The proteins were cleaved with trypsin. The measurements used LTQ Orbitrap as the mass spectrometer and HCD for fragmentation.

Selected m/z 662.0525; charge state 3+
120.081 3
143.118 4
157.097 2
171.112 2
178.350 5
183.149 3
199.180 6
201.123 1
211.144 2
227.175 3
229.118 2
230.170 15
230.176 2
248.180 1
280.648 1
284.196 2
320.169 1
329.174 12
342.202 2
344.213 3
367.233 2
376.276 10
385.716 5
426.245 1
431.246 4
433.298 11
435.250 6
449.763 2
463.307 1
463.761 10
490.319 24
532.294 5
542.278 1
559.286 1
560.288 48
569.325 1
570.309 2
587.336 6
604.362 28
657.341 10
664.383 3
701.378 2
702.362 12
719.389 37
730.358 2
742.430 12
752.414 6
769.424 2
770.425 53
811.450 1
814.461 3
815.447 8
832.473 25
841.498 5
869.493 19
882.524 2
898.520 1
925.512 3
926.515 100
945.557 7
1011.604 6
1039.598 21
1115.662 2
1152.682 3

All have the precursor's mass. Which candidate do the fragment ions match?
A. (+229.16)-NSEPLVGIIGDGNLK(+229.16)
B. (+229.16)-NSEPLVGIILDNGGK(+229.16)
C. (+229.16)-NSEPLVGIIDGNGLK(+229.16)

Best fit: B
b and y ions matched: 13 for A, 17 for B and 13 for C.

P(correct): 99%
Marked peaks:
ion	m/z
y1	376.276
y2	433.298
y3	490.319
y4	604.362
y5	719.389
y6	832.473
y7	945.557
y9	1115.662
b1	344.213
b2	431.246
b3	560.288
b4	657.341
b5	770.425
b6	869.493
b7	926.515
b8	1039.598
b9	1152.682
y4-17	587.336
y5-18	701.378
y5-17	702.362
y6-18	814.461
y6-17	815.447
b3-18	542.278
b5-18	752.414
a3	532.294
a5	742.430
a6	841.498
a7	898.520
a8	1011.604
internal GI-28	143.118
internal VG	157.097
internal GI	171.112
internal PL-28	183.149
internal II-28	199.180
internal LD-28	201.123
internal PL	211.144
internal II	227.175
internal LD	229.118
internal GII	284.196
internal ILD	342.202
internal PLVG	367.233
intact tag	230.170